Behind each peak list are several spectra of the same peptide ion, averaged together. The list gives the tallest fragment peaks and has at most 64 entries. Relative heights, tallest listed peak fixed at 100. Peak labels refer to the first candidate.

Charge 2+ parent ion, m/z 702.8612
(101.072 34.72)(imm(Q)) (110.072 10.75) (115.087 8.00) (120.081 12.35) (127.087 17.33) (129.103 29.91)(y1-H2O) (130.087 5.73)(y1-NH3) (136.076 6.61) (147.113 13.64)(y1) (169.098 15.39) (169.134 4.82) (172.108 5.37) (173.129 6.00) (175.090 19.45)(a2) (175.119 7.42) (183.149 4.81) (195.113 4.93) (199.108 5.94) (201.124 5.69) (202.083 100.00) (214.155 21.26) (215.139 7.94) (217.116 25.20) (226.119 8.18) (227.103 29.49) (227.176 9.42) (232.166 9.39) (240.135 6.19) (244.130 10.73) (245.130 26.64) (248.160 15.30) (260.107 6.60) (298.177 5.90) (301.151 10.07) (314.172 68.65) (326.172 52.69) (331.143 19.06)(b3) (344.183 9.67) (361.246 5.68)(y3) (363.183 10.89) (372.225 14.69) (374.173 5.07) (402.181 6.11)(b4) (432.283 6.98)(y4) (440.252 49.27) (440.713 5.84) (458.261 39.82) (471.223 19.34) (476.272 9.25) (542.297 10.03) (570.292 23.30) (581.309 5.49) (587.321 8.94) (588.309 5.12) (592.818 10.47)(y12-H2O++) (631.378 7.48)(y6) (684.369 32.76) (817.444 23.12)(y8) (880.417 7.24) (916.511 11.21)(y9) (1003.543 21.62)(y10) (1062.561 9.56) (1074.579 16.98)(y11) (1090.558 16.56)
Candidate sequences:
  AMQASVDAAQATLK 99%
Mods: none; Chemical formula: C58H101N17O21S; Monoisotopic mass: 1403.7079 Da; Explained intensity: 22%; Bonds covered: 8 of 13; Species: Escherichia coli; Order taken from the database: A1-Q3, D7-A8, A9-Q10, T12-L13

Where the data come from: Biological source: Escherichia coli. The fragmentation method was HCD.